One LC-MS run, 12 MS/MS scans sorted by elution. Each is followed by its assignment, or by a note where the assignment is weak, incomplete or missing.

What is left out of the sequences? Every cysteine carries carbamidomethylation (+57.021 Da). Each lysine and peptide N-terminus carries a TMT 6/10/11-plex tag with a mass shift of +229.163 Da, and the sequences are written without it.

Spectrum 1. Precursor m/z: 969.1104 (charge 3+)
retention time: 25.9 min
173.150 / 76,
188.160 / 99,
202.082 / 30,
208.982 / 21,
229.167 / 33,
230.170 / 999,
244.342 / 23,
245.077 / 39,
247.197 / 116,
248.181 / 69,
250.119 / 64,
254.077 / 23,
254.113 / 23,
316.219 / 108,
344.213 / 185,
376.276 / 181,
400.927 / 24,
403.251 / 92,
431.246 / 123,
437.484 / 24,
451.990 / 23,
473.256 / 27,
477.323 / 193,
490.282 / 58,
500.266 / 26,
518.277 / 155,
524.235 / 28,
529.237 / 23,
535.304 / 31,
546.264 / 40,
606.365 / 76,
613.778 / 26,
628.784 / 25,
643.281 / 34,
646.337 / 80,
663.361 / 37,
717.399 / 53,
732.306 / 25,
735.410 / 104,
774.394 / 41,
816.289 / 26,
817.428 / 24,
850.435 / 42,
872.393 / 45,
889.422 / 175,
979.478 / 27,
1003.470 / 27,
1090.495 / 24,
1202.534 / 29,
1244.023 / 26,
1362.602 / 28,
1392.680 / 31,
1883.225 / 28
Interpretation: NSSQQDNSSRES[Phospho]PSLEDEETK
Probability: 65%
Competing matches: NSSQQDNSSRESPS[Phospho]LEDEETK - 20%; NSSQQDNSS[Phospho]RESPSLEDEETK - 15%
Organism: Homo sapiens | Precursor neutral mass: 2904.309 Da
What each peak is (top candidate):
  202.082 int(NS)
  230.170 whole tag
  245.077 int(ED)
  316.219 a1+
  344.213 b1+
  376.276 y1+
  403.251 a2+
  431.246 b2+
  477.323 y2+
  490.282 a3+
  500.266 b3-H2O+
  518.277 b3+
  606.365 y3+
  646.337 b4+
  717.399 y4-H2O+
  735.410 y4+
  774.394 b5+
  850.435 y5+
  872.393 b6-NH3+
  889.422 b6+
  979.478 y6+
  1003.470 b7+
  1090.495 b8+

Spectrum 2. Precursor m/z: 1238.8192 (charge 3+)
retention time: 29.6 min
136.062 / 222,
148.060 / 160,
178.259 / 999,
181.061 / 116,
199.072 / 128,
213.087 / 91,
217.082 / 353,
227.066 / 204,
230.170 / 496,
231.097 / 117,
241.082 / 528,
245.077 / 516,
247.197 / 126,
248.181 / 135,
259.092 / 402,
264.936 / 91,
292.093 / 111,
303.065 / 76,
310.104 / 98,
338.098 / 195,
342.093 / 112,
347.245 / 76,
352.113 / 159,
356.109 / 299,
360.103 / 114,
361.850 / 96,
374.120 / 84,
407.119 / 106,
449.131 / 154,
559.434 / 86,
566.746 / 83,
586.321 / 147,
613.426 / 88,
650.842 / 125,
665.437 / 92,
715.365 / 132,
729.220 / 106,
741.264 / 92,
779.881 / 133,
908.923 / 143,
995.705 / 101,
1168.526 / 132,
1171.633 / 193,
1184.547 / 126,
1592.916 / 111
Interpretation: KNEPEDEEEEEEEEDEDEEEEDEDEE
Probability: 60%
Competing matches: nothing close
Precursor neutral mass: 3713.436 Da
What each peak is:
  148.060 y1+
  230.170 whole tag
  259.092 y2-H2O+
  374.120 y3-H2O+
  559.434 a1+
  586.321 b6++
  650.842 b7++
  715.365 b8++
  779.881 b9++
  908.923 b11++
  1171.633 b6+

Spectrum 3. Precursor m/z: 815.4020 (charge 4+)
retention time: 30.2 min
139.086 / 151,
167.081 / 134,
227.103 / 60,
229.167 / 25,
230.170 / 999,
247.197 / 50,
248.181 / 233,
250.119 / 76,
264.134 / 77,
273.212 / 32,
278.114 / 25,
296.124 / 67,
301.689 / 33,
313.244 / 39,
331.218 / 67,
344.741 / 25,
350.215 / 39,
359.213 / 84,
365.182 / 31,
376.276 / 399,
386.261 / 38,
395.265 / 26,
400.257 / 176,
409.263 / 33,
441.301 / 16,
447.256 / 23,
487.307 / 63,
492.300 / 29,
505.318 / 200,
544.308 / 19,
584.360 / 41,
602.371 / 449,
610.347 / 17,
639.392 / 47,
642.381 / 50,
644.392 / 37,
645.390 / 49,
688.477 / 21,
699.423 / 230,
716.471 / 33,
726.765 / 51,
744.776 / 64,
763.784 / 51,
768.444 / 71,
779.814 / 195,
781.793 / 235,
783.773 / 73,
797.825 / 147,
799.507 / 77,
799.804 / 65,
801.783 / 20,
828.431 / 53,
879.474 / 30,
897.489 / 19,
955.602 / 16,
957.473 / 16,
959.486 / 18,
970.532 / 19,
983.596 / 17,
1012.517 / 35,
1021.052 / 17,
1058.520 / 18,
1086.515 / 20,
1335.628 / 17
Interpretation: EKT[Phospho]PSPKEEDEEPES[Phospho]PPEK
Probability: 85%
Competing matches: EKTPS[Phospho]PKEEDEEPES[Phospho]PPEK - 15%
Mods: phosphorylation on T3 and phosphorylation on S15 | Organism: Homo sapiens | Precursor neutral mass: 3257.579 Da | Residues the ladder does not order: P4-K7, E8-S15
What each peak is (top candidate):
  227.103 int(EP)
  230.170 whole tag
  301.689 y3++
  331.218 a1+
  350.215 y4++
  359.213 b1+
  376.276 y1+
  400.257 b3-H3PO4++
  487.307 y2-H2O+
  492.300 b5-H3PO4++
  505.318 y2+
  584.360 y3-H2O+
  602.371 y3+
  688.477 a2+
  699.423 y4+
  716.471 b2+
  768.444 b7++
  799.507 b3-H3PO4+
  828.431 int(PKEED)
  879.474 b3-H2O+
  897.489 b3+
  957.473 int(PKEEDE)
  970.532 b11-H3PO4++
  983.596 b5-H3PO4+

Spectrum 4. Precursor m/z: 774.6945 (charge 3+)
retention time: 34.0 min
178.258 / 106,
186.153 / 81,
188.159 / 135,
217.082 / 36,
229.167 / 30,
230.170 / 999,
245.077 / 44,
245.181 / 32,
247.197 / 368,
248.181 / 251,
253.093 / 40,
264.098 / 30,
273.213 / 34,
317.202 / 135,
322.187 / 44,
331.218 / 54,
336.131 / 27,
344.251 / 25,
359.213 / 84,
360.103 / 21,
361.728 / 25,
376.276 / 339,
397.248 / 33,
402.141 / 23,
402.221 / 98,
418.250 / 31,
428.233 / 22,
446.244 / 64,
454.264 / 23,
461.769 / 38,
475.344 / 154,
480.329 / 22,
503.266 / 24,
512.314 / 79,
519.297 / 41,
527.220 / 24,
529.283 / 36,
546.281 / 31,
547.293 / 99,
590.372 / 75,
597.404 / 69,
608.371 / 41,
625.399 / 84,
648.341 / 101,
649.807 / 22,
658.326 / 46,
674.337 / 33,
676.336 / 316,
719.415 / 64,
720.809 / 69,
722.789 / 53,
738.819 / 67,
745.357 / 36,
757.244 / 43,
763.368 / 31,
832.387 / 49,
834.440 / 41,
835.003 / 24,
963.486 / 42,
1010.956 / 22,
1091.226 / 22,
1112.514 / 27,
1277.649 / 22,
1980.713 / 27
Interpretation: ESTESS[Phospho]NTTIEDEDVK
Probability: 45%
Competing matches: ESTESSNT[Phospho]TIEDEDVK - 30%; ESTESSNTT[Phospho]IEDEDVK - 20%
Organism: Homo sapiens | Precursor neutral mass: 2321.062 Da
What each peak is (top candidate):
  230.170 whole tag
  331.218 a1+
  359.213 b1+
  360.103 int(DED)
  376.276 y1+
  418.250 a2+
  428.233 b2-H2O+
  446.244 b2+
  475.344 y2+
  519.297 a3+
  529.283 b3-H2O+
  547.293 b3+
  590.372 y3+
  648.341 a4+
  658.326 b4-H2O+
  676.336 b4+
  719.415 y4+
  745.357 b5-H2O+
  763.368 b5+
  832.387 b6-H3PO4+
  834.440 y5+
  963.486 y6+

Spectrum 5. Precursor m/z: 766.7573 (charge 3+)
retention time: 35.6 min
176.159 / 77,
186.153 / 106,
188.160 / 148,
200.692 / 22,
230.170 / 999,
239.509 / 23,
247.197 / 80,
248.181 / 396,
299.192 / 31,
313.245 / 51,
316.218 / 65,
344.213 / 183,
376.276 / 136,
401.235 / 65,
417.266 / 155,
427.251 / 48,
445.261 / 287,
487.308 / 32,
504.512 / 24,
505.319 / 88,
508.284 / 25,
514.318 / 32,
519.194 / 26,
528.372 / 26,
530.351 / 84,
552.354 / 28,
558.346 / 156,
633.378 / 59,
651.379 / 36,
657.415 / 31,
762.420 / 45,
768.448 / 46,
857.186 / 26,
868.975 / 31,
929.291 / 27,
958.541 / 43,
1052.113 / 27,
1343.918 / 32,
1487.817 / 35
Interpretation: NTLPTKET[Phospho]IEQEK
Probability: 90%
Competing matches: NTLPT[Phospho]KETIEQEK - 10%
Mods: phosphorylation on T8 | Organism: Homo sapiens | Precursor neutral mass: 2297.250 Da | Residues the ladder does not order: P4-I9
What each peak is (top candidate):
  230.170 whole tag
  316.218 a1+
  344.213 b1+
  376.276 y1+
  417.266 a2+
  427.251 b2-H2O+
  445.261 b2+
  487.308 y2-H2O+
  505.319 y2+
  530.351 a3+
  558.346 b3+
  633.378 y3+
  762.420 y4+
  958.541 y6-H3PO4+

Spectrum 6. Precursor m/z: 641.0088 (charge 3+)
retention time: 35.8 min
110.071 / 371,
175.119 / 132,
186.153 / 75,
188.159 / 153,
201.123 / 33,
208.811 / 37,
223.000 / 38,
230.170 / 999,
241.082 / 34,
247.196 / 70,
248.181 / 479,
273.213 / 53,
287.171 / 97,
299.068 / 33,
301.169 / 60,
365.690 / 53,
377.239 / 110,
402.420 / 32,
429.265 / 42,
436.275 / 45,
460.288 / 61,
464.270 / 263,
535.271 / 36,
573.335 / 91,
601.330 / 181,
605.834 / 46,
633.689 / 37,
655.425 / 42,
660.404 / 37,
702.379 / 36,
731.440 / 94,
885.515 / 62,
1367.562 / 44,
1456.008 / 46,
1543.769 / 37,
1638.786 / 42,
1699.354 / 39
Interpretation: FSHEEIAM[Oxidation]ATVTALR
Probability: 98%
Competing matches: nothing close
Mods: oxidation on M8 | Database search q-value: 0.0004 | Organism: Homo sapiens | Precursor neutral mass: 1920.005 Da | Residues the ladder does not order: E5-M8, T10-V11, T12-L14
What each peak is:
  110.071 immonium H
  175.119 y1+
  230.170 whole tag
  301.169 b3++
  365.690 b4++
  377.239 b1+
  436.275 a2+
  460.288 y4+
  464.270 b2+
  573.335 a3+
  601.330 b3+
  660.404 y6+
  731.440 y7+
  885.515 y9-CH4SO+

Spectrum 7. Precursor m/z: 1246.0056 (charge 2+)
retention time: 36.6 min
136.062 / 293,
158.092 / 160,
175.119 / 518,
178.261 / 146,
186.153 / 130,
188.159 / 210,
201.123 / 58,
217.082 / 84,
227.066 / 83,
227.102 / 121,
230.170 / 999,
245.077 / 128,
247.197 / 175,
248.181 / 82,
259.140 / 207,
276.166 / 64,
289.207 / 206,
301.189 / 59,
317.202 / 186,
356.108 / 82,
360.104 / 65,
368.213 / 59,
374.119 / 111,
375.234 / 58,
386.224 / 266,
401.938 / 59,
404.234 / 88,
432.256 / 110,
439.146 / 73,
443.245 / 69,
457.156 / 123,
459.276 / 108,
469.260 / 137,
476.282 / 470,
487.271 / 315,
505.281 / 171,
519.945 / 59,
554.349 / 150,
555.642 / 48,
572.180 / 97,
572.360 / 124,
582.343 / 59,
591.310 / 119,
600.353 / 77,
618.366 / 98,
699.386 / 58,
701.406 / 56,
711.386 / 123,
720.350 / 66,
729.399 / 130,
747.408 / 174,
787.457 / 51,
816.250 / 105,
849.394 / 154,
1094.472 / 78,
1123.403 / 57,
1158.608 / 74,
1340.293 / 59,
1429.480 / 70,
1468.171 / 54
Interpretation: SST[Phospho]LEPEDDDEDEEDTVTR
Probability: 80%
Competing matches: SS[Phospho]TLEPEDDDEDEEDTVTR - 15%
Organism: Homo sapiens | Precursor neutral mass: 2489.997 Da
What each peak is (top candidate):
  158.092 y1-NH3+
  175.119 y1+
  230.170 whole tag
  259.140 y2-NH3+
  276.166 y2+
  289.207 a1+
  317.202 b1+
  356.108 int(EDE-H2O)
  360.104 int(EDD)
  374.119 int(EDE)
  375.234 y3+
  386.224 b2-H2O+
  404.234 b2+
  457.156 int(PEDD)
  476.282 y4+
  487.271 b3-H3PO4+
  572.180 int(PEDDD)
  591.310 y5+
  600.353 b4-H3PO4+
  720.350 y6+
  729.399 b5-H3PO4+
  849.394 y7+

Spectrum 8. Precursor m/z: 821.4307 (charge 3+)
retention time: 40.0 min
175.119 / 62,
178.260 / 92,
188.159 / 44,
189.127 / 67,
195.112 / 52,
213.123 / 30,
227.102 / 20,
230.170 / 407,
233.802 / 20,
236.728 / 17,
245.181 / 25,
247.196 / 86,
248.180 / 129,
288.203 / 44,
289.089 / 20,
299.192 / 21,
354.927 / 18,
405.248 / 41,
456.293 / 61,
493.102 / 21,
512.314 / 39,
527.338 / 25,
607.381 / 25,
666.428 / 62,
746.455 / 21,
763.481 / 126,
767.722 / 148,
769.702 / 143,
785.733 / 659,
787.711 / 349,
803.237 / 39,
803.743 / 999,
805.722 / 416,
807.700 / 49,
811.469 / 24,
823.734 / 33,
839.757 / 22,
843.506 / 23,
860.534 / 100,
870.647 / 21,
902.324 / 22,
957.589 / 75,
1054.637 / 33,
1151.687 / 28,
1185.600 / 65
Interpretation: RGSLGEEGS[Phospho]EPPPPPPLPLAR
Probability: 70%
Competing matches: RGS[Phospho]LGEEGSEPPPPPPLPLAR - 15%
Organism: Homo sapiens | Precursor neutral mass: 2461.270 Da
What each peak is (top candidate):
  175.119 y1+
  230.170 whole tag
  456.293 y4+
  512.314 b3-H2O+
  666.428 y6+
  746.455 y7-NH3+
  763.481 y7+
  843.506 y8-NH3+
  860.534 y8+
  957.589 y9+
  1054.637 y10+
  1151.687 y11+

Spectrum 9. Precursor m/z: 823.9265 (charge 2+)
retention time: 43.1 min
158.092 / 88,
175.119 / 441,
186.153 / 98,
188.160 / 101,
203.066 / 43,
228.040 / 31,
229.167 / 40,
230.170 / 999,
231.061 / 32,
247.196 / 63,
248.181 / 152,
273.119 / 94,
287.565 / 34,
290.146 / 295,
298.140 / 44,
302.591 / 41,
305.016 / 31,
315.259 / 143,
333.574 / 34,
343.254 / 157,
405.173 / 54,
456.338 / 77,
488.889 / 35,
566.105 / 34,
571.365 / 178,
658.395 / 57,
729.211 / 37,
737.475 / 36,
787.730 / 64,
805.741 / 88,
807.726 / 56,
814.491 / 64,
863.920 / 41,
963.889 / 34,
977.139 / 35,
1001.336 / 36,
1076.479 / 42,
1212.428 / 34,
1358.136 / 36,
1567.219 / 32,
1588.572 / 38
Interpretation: ILDSVGIEADDDR
Probability: 99%
Competing matches: nothing close
Mods: only the fixed ones | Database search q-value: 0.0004 | Organism: Homo sapiens | Precursor neutral mass: 1645.838 Da | Residues the ladder does not order: V5-G6, I7-D10
What each peak is:
  158.092 y1-NH3+
  175.119 y1+
  203.066 int(DS)
  230.170 whole tag
  231.061 int(DD)
  273.119 y2-NH3+
  290.146 y2+
  315.259 a1+
  343.254 b1+
  405.173 y3+
  456.338 b2+
  571.365 b3+
  658.395 b4+
  814.491 b6+
  1076.479 y10+

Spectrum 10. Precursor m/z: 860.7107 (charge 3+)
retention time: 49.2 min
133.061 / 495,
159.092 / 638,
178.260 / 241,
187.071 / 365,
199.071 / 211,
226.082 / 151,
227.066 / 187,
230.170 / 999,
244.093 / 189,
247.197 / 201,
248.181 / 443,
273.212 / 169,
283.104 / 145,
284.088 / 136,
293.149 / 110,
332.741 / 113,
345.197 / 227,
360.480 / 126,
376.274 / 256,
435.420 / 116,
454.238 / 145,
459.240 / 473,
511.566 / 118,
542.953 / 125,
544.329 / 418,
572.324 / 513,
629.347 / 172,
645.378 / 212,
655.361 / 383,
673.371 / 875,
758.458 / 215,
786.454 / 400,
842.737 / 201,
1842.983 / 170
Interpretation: DNLTLWTSENQGDEGDAGEGEN
Probability: 90%
Competing matches: nothing close
Mods: only the fixed ones | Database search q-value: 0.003 | Organism: Homo sapiens | Precursor neutral mass: 2579.110 Da | Residues the ladder does not order: W6-E21
What each peak is:
  133.061 y1+
  159.092 immonium W
  187.071 int(EG)
  230.170 whole tag
  244.093 y2-H2O+
  345.197 b1+
  459.240 b2+
  544.329 a3+
  572.324 b3+
  645.378 a4+
  655.361 b4-H2O+
  673.371 b4+
  758.458 a5+
  786.454 b5+

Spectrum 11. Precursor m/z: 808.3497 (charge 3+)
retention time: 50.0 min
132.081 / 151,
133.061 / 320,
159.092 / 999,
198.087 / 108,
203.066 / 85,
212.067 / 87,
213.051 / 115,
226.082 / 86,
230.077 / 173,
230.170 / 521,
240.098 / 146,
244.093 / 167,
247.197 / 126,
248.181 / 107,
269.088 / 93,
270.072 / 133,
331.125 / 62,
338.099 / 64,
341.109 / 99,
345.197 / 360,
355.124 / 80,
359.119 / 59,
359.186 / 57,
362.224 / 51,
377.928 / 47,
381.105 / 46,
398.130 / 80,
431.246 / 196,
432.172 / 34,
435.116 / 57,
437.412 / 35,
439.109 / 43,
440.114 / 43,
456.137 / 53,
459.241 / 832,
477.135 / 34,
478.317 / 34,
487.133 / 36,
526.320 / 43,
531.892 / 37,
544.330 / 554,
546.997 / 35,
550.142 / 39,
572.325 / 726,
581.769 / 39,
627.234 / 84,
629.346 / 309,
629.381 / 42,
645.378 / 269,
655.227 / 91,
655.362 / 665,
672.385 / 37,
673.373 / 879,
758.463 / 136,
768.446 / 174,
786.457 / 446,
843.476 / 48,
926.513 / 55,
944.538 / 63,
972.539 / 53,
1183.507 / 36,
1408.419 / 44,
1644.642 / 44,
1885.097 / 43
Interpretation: DNLTLWTSDQQDDDGGEGNN
Probability: 90%
Competing matches: nothing close
Mods: only the fixed ones | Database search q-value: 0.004 | Organism: Homo sapiens | Precursor neutral mass: 2422.027 Da | Residues the ladder does not order: T7-N19
What each peak is:
  133.061 y1+
  159.092 immonium W
  203.066 int(SD)
  230.077 y2-NH3+
  230.170 whole tag
  244.093 int(DQ)
  331.125 int(SDQ)
  345.197 b1+
  359.119 int(QDD)
  431.246 a2+
  432.172 int(TSDQ)
  459.241 b2+
  544.330 a3+
  572.325 b3+
  645.378 a4+
  655.362 b4-H2O+
  673.373 b4+
  758.463 a5+
  768.446 b5-H2O+
  786.457 b5+
  944.538 a6+
  972.539 b6+

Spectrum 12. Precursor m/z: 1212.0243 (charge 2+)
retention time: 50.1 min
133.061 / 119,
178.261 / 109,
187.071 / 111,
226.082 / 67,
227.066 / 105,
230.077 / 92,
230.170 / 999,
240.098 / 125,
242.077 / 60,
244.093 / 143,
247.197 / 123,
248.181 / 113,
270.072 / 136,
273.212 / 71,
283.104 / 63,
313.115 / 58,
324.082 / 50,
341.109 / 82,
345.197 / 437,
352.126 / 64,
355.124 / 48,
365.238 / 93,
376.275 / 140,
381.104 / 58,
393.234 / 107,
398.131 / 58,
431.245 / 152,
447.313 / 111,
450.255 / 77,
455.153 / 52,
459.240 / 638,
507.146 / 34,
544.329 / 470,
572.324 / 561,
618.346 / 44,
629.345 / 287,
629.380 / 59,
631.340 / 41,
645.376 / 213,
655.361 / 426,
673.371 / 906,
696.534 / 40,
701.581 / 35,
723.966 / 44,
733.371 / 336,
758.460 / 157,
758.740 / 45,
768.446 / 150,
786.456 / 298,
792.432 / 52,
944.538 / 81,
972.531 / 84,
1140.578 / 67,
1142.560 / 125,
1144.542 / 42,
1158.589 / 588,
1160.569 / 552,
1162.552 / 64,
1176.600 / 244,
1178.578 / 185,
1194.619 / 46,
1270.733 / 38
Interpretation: DNLTLWTSDQQDDDGGEGNN
Probability: 90%
Competing matches: nothing close
Mods: only the fixed ones | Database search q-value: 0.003 | Organism: Homo sapiens | Precursor neutral mass: 2422.034 Da | Residues the ladder does not order: T7-N19
What each peak is:
  133.061 y1+
  226.082 int(GGE-H2O)
  230.077 y2-NH3+
  230.170 whole tag
  244.093 int(GGE)
  345.197 b1+
  431.245 a2+
  459.240 b2+
  544.329 a3+
  572.324 b3+
  645.376 a4+
  655.361 b4-H2O+
  673.371 b4+
  758.460 a5+
  768.446 b5-H2O+
  786.456 b5+
  944.538 a6+
  972.531 b6+

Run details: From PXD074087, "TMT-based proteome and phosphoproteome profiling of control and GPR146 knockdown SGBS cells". The material is from Homo sapiens. Recorded for this sample: strain: SGBS; material: preadipocyte cells; extract: TiO2-enriched phosphopeptides; multiplexed conditions: control and GPR146 knockdown, 3 replicates each. Digestion enzyme: trypsin. Precursors were fragmented using HCD; instrument: Orbitrap Fusion Lumos.